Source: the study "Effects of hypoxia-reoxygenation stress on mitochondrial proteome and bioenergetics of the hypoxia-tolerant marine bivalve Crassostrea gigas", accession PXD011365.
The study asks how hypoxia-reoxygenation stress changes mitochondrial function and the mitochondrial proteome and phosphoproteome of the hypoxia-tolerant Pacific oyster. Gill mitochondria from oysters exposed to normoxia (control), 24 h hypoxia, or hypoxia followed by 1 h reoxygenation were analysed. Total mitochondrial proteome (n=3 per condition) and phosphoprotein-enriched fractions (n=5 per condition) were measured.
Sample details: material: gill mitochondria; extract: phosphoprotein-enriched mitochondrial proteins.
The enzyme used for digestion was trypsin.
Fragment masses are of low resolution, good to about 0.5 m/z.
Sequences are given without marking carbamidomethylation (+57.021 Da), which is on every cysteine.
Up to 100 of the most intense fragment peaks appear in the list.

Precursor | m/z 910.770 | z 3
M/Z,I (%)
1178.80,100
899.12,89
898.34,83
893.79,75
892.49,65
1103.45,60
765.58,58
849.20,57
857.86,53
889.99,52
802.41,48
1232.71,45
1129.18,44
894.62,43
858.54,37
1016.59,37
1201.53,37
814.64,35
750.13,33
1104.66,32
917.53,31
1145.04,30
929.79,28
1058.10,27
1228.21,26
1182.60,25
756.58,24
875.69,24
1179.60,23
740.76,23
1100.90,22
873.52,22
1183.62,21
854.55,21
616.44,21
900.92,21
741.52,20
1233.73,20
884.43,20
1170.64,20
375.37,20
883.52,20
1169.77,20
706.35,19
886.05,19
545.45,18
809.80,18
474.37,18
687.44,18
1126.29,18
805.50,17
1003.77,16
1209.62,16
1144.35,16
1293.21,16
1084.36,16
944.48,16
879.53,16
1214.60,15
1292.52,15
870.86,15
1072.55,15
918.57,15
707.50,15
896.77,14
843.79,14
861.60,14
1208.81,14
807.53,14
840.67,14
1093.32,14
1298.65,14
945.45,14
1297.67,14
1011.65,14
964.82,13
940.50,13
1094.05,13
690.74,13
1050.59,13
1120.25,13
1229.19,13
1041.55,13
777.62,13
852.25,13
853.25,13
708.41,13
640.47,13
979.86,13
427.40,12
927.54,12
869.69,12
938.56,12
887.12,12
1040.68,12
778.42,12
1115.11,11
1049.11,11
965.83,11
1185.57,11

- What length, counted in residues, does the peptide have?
  It has 26 residues.

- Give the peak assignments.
  * 375.37 = y(3) +VEK
* 474.37 = y(4) +V
* 545.45 = y(5) +A
* 616.44 = y(6) +A
* 687.44 = y(7) +A
* 802.41 = y(8) +D
* 917.53 = y(9) +D
* 1016.59 = y(10) +V
* 1103.45 = y(11) +S
* 1232.71 = y(12) +E
* 765.58 = y(15)²⁺ +PTV
* 893.79 = y(17)²⁺ +KE
* 929.79 = y(18)²⁺ +A
* 944.48 = b(9)
* 1072.55 = b(10) +K
* 1201.53 = b(11) +E
* 1298.65 = b(12) +P
* 750.13 = b(14)²⁺ +TV
* 814.64 = b(15)²⁺ +E
* 857.86 = b(16)²⁺ +S
* 1058.10 = b(20)²⁺
* 1129.18 = b(22)²⁺ +AA
* 1178.80 = b(23)²⁺ +V
* 1228.21 = b(24)²⁺ +V
* 1214.60 = y(12)-H2O
* 849.20 = y(24)³⁺ or b(16)-H2O²⁺
* 918.57 = y(9) 13C
* 1233.73 = y(12) 13C

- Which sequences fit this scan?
  NAQESDEVAKEPTVESVDDAAAVVEK [near certain, 99%]

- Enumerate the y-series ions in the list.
  y3, y4, y5, y6, y7, y8, y9, y10, y11, y12, y15, y17 and y18.